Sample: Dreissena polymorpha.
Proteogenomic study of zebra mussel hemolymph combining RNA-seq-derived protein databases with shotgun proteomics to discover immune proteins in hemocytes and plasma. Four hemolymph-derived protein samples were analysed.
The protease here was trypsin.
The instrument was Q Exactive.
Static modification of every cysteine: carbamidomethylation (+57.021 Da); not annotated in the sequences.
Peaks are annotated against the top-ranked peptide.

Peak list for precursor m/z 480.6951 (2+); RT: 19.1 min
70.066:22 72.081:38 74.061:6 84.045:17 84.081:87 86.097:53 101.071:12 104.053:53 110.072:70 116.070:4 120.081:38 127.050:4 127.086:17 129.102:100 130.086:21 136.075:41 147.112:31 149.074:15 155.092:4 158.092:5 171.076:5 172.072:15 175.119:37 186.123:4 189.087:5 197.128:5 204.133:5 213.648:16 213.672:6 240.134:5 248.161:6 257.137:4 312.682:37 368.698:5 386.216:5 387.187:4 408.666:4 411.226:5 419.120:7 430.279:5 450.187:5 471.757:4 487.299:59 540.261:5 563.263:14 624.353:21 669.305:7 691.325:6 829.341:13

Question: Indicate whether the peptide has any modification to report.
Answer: The answer is no.

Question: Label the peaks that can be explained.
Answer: {"147.112": "y(1)", "248.161": "y(2)", "411.226": "y(3)", "540.261": "y(4)", "669.305": "y(5)", "829.341": "y(6)", "129.102": "y(1)-H2O", "130.086": "y(1)-NH3", "74.061": "Imm-T", "84.045": "Imm-E-H2O", "84.081": "Imm-K-NH3", "104.053": "Imm-M", "136.075": "Imm-Y"}

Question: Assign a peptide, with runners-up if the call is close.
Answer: MCEEYTK (prob. 99%)

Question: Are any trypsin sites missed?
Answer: No, none.

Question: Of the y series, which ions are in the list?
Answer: y1, y2, y3, y4, y5 and y6.

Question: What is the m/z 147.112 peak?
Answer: m/z 147.112 represents y(1), namely the last residue (K), charge 1+.

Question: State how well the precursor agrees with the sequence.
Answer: Computed m/z 480.6937, giving +2.9 ppm error.